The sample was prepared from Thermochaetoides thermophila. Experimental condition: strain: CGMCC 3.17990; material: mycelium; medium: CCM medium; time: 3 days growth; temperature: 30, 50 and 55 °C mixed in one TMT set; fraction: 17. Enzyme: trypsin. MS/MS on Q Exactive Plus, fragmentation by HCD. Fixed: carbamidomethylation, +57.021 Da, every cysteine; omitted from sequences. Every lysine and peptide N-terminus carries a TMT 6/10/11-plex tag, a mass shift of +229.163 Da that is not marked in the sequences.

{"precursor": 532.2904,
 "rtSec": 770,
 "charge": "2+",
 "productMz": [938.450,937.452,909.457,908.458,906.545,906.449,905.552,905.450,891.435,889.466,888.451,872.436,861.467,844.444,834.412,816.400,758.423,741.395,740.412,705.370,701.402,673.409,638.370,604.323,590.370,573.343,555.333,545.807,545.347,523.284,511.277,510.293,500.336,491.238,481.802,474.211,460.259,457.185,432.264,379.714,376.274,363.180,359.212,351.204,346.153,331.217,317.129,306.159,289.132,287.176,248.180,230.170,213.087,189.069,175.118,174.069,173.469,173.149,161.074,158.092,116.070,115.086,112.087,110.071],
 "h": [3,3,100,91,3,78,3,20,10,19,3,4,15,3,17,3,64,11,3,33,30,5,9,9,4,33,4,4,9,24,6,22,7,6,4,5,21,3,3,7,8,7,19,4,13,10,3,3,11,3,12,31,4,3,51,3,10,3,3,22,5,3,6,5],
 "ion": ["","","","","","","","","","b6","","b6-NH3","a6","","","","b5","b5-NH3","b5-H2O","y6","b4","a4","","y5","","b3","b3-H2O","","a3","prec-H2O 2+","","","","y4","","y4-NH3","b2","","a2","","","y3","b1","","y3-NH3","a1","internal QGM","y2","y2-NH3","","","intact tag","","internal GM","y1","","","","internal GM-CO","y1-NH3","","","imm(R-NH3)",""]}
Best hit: ETLQGMR
ID confidence: 0.99
PTMs: only the fixed ones
Calculated monoisotopic mass: 1062.5695 Da
Precursor mass error: -3.0 ppm
Explained intensity: 51%
Backbone bonds with an ion: 6 of 6
From protein: leucine--tRNA ligase (CTHT_0015400, G0S1Z5)
Location: 692-698
Protein's organism: Chaetomium thermophilum
Neutral mass: 1062.566 Da